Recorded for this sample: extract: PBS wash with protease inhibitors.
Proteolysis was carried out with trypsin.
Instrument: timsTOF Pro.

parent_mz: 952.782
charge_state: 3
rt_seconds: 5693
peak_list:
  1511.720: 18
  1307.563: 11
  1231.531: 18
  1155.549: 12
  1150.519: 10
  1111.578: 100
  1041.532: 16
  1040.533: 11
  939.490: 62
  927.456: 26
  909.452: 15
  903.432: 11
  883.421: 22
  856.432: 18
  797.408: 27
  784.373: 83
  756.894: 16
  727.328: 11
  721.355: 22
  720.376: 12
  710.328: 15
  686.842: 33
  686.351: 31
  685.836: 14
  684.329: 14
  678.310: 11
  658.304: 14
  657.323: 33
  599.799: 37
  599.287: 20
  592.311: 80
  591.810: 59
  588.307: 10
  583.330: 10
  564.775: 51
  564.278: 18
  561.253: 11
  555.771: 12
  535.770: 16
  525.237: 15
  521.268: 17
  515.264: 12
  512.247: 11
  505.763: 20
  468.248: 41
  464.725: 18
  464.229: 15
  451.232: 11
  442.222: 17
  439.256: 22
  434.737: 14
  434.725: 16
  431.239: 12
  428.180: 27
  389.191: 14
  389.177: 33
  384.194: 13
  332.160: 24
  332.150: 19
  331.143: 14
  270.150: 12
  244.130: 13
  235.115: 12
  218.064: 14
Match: TAAPGGGSVSAAIAAMGAALGC[Carbamidomethyl]MVGQMTYGK
Probability: 90%
Modified residues: carbamidomethylation on C22; Formula: C119H198N34O39S4; Calculated mass: 2855.3438 Da; Matched intensity: 26%; Backbone bonds with an ion: 10 of 30; Stretches of unproven order: T1-A3, P4-G7, V9-A12, A15-L20, G21-M23, G25-M27, T28-K31
Peak assignments:
468.248	y4
784.373	y7
442.222	y8++
1231.531	y11
244.130	b3
512.247	b7
599.287	b8
927.456	b12
1040.533	b13
1111.578	b14
710.328	y6-NH3
909.452	b12-H2O
331.143	int(LGC[Carbamidomethyl])